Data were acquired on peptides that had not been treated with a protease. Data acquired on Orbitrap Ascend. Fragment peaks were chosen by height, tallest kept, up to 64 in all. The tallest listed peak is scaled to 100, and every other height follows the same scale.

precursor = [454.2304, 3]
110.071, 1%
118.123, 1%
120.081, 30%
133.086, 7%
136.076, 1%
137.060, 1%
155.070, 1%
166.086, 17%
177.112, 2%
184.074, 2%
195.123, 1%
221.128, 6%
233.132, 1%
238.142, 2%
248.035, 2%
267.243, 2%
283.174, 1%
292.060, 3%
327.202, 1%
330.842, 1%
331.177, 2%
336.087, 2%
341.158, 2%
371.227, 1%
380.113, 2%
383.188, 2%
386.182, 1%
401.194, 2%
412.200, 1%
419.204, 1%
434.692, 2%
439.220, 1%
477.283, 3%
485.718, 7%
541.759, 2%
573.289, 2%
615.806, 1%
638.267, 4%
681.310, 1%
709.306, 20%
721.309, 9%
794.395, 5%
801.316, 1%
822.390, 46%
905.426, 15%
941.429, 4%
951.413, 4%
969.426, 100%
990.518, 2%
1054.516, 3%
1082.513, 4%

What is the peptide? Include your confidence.
TFHDHALM[Oxidation]IIF, very strong

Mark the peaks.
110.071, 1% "imm(H)"
118.123, 1% "?"
120.081, 30% "imm(F)"
133.086, 7% "?"
136.076, 1% "?"
137.060, 1% "?"
155.070, 1% "?"
166.086, 17% "y1"
177.112, 2% "?"
184.074, 2% "?"
195.123, 1% "?"
221.128, 6% "a2"
233.132, 1% "?"
238.142, 2% "?"
248.035, 2% "?"
267.243, 2% "?"
283.174, 1% "?"
292.060, 3% "?"
327.202, 1% "?"
330.842, 1% "?"
331.177, 2% "?"
336.087, 2% "?"
341.158, 2% "?"
371.227, 1% "?"
380.113, 2% "?"
383.188, 2% "?"
386.182, 1% "b3"
401.194, 2% "?"
412.200, 1% "?"
419.204, 1% "?"
434.692, 2% "?"
439.220, 1% "?"
477.283, 3% "?"
485.718, 7% "?"
541.759, 2% "b9^2"
573.289, 2% "?"
615.806, 1% "?"
638.267, 4% "b5"
681.310, 1% "a6"
709.306, 20% "b6"
721.309, 9% "?"
794.395, 5% "a7"
801.316, 1% "?"
822.390, 46% "b7"
905.426, 15% "b8-64"
941.429, 4% "a8"
951.413, 4% "b8-18"
969.426, 100% "b8"
990.518, 2% "?"
1054.516, 3% "a9"
1082.513, 4% "b9"